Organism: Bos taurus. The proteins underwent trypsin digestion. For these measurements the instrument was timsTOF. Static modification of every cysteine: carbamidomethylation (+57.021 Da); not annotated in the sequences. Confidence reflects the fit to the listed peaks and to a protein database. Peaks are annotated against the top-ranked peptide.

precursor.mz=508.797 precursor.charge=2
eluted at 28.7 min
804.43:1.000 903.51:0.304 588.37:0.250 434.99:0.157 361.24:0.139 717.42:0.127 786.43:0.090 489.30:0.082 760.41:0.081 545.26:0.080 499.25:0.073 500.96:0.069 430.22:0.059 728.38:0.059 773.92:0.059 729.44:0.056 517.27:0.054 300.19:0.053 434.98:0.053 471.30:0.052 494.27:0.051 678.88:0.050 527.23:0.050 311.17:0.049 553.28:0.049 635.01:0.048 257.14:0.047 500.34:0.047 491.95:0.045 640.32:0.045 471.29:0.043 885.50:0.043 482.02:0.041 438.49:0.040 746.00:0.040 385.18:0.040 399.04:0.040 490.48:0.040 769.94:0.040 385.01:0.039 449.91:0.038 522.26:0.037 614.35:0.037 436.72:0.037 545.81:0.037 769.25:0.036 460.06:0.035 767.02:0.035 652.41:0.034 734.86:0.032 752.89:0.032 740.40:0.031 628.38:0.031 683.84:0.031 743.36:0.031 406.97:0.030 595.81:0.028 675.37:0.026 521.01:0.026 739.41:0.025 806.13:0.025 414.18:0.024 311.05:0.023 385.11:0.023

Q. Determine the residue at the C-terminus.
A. K, that is, lysine.

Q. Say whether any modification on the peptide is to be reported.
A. No, none to report.

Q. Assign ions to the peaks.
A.
ion	m/z
y(3)	361.24
y(4)	489.30
y(5)	588.37
y(6)	717.42
y(7)	804.43
y(8)	903.51
b(3)	300.19
y(4)-H2O	471.29
y(7)-H2O	786.43
y(8)-H2O	885.50
b(7)-H2O	739.41

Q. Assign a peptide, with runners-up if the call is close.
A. LVSEVQTLK
Match probability: 99%

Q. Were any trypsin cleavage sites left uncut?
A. Count: 0.

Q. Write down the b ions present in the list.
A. b3.

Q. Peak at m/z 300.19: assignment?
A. The peak at m/z 300.19 is b(3): the first 3 residues (LVS), charge 1+.

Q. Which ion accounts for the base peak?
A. m/z 804.43 is due to y(7), that is, the last 7 residues (SEVQTLK), charge 1+.